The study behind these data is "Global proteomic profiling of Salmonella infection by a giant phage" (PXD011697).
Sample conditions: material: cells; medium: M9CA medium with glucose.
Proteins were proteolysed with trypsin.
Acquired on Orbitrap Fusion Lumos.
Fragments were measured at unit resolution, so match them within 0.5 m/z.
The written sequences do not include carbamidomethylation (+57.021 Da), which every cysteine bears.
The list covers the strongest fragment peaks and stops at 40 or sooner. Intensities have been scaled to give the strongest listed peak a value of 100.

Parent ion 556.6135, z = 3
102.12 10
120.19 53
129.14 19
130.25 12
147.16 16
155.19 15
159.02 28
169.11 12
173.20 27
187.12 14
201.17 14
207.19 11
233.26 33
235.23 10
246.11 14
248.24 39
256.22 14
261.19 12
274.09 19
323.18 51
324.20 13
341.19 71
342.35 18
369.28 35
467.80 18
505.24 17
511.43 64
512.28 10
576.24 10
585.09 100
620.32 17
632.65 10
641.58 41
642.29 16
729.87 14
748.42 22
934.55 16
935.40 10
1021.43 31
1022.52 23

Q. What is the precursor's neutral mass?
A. 1666.819 Da; that is (m/z − 1.00728) times 3.

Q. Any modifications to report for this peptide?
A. None.

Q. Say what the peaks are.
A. y1 (147.16), y2 (248.24), y4 (505.24), y5 (620.32), y6 (748.42), y7 (934.55), y7²⁺ (467.80), y8 (1021.43), y8²⁺ (511.43), y8³⁺ (341.19), y9²⁺ (585.09), y10²⁺ (641.58), b2 (187.12), b3 (274.09), y1-H2O (129.14), b2-H2O (169.11), b3-H2O (256.22), b4-H2O (369.28), a1 (102.12), a3 (246.11), immonium F (120.19), y7 iso1 (935.40), y8 iso1 (1022.52)

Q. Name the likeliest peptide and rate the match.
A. EGSILFSWQDKETK (99%)

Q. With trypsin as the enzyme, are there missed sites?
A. Total missed: 1 (after K11).